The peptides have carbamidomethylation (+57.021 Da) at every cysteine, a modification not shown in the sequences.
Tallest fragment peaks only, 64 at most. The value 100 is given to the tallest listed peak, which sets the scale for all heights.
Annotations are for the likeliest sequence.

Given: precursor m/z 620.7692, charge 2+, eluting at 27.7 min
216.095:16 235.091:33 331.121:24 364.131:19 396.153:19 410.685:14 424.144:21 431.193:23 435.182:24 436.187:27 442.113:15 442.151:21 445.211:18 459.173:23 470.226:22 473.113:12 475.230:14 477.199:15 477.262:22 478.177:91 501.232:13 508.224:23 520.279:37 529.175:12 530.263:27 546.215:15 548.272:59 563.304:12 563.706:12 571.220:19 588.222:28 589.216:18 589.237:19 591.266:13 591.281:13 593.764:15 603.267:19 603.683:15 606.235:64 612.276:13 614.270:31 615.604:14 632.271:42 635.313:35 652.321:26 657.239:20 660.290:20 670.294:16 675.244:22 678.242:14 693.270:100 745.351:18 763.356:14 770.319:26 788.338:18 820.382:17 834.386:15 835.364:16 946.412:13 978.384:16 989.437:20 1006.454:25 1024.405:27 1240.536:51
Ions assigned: 235.091 y2 +SE, 364.131 y3 +E, 478.177 y5 +GG, 606.235 y6 +Q, 693.270 y7 +S, 435.182 b4, 548.272 b5 +L, 635.313 b6 +S, 763.356 b7 +Q, 820.382 b8 +G, 1006.454 b10 +GE, 588.222 y6-H2O, 589.216 y6-NH3, 788.338 y8-H2O, 530.263 b5-H2O, 745.351 b7-H2O, 989.437 b10-NH3, 520.279 a5, 1240.536 parent
Matches:
#1 TAFDLSQGGESE (secure)
PTMs: none
Molecular formula: C51H77N13O23
Mass error: -1.4 ppm
Intensity explained: 45%
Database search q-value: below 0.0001
Protein match: Parvulin-like PPIase (CCNA_01971, A0A0H3C975)
Position in protein: 444-455
Protein's organism: Caulobacter vibrioides
Precursor neutral mass: 1239.524 Da
Peptide ends: one end was not made by the enzyme

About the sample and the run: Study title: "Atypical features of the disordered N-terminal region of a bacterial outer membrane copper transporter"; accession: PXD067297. The sample was sourced from Caulobacter vibrioides NA1000. Sample details: strain: NA1000; medium: PYE. Proteins were cut into peptides with trypsin. The instrument in this experiment was timsTOF Pro.